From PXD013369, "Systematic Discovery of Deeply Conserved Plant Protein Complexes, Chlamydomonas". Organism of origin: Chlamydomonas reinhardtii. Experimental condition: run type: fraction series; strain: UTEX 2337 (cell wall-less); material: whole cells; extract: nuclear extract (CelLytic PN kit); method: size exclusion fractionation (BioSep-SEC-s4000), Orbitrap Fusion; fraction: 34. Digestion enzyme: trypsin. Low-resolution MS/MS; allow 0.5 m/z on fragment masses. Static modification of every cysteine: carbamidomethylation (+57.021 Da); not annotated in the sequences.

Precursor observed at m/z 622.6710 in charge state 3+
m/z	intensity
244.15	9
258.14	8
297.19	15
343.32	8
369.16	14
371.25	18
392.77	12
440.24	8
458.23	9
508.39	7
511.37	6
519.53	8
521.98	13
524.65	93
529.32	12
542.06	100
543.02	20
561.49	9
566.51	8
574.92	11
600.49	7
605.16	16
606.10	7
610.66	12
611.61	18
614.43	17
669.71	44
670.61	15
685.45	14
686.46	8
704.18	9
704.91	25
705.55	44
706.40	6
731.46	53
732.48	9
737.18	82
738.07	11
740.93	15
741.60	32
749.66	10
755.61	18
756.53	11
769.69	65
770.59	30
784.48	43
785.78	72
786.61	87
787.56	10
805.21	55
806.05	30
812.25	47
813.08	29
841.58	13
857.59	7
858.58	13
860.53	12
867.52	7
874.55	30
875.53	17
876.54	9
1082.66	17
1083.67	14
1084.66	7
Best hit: RSGLAEAVPVGGSQAELPK
Reliability: probable
Mods: none
Molecular formula: C80H136N24O27
Calculated mass: 1865.0007 Da
Mass error: -5.1 ppm
Explained intensity: 21%
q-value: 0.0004
Species: Chlamydomonas reinhardtii
Measured neutral mass: 1864.991 Da
Interpreted peaks:
244.15	9	y2 or b2
258.14	8	?
297.19	15	?
343.32	8	?
369.16	14	?
371.25	18	?
392.77	12	b8(2+)
440.24	8	?
458.23	9	?
508.39	7	?
511.37	6	?
519.53	8	b11(2+)
521.98	13	?
524.65	93	?
529.32	12	?
542.06	100	y11(2+)
543.02	20	?
561.49	9	?
566.51	8	?
574.92	11	?
600.49	7	?
605.16	16	?
606.10	7	?
610.66	12	?
611.61	18	?
614.43	17	b6
669.71	44	?
670.61	15	?
685.45	14	y6 or b7
686.46	8	?
704.18	9	?
704.91	25	?
705.55	44	?
706.40	6	?
731.46	53	?
732.48	9	?
737.18	82	?
738.07	11	?
740.93	15	?
741.60	32	?
749.66	10	?
755.61	18	b16(2+)
756.53	11	?
769.69	65	?
770.59	30	?
784.48	43	b8
785.78	72	?
786.61	87	?
787.56	10	?
805.21	55	?
806.05	30	?
812.25	47	y17(2+) or b17(2+)
813.08	29	?
841.58	13	?
857.59	7	?
858.58	13	?
860.53	12	b18(2+)
867.52	7	?
874.55	30	?
875.53	17	?
876.54	9	?
1082.66	17	y11
1083.67	14	y11 13C
1084.66	7	?